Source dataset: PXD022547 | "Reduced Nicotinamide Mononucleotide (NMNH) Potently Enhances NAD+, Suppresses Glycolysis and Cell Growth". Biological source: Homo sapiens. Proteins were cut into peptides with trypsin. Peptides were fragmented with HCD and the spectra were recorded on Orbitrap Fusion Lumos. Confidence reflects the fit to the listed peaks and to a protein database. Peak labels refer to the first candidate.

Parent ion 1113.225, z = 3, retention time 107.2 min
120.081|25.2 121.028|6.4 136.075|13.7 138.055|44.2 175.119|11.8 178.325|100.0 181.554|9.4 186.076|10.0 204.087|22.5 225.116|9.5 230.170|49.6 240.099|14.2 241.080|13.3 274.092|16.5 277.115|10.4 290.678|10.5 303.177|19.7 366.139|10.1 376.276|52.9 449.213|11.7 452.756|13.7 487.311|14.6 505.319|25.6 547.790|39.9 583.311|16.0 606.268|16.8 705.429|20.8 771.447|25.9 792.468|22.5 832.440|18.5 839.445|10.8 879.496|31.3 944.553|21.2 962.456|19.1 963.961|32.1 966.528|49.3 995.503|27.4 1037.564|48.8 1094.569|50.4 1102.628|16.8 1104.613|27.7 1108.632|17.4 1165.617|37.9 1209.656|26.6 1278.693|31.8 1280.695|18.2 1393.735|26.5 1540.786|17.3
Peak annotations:
y_1 +K(+229.16)	376.276
y_2 +E	505.319
y_4 +SL	705.429
y_5 +S	792.468
y_6 +S	879.496
y_7 +S	966.528
y_8 +A	1037.564
y_10 +TA	1209.656
y_11 +A	1280.695
b_4	832.440
b_5 +Y	995.503
b_6 +V	1094.569
b_6^2+	547.790
b_7 +A	1165.617
b_7^2+	583.311
b_8 +L	1278.693
b_9 +D	1393.735
b_10 +F	1540.786
b_13^2+ +EQE	963.961
y_2-H2O	487.311
internal FE	277.115
imm(F)	120.081
imm(Y)	136.075
whole tag	230.170
Best candidate: (+229.16)-EK(+72.02)LC(+57.02)YVALDFEQEMATAASSSSLEK(+229.16)
Posterior probability: 0.75
Next best: something else (0.25)